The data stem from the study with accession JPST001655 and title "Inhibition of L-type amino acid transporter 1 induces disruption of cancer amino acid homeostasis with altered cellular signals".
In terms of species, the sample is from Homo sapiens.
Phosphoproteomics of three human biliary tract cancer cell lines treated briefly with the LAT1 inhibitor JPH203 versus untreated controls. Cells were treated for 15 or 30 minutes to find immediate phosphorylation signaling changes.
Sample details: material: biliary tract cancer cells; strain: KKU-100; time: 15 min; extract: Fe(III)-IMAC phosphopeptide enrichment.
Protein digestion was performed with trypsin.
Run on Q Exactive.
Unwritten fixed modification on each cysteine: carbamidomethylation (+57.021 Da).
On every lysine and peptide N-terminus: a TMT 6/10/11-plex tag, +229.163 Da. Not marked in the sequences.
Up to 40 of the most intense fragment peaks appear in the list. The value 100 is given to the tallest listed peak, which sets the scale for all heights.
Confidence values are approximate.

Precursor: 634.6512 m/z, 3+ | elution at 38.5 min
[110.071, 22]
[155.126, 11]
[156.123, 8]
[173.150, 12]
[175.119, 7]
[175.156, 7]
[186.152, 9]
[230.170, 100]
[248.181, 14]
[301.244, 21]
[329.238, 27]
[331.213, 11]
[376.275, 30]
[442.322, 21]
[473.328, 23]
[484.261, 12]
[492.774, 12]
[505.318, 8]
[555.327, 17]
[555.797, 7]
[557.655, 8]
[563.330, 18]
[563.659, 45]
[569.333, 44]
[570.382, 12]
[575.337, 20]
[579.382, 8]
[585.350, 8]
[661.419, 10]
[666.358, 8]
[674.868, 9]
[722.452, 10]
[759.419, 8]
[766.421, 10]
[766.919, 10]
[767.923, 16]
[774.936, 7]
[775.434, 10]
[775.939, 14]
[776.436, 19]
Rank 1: VLHS(ph)GS(ph)RDREK, confident, 99%
Elemental formula: C68[13C]8H132N22[15N]2O28P2; Calculated mass: 1900.9327 Da; Mass error: -0.5 ppm; Taxon: Homo sapiens; Observed mass: 1900.932 Da
Peak labels: 376.28 is y(1) | 505.32 is y(2) | 661.42 is y(3) | 331.21 is y(3)²⁺ | 329.24 is b(1) | 442.32 is b(2) | 579.38 is b(3) | 759.42 is y(4)-NH3 | 301.24 is a(1) | 110.07 is Imm-H | 230.17 is cleaved tag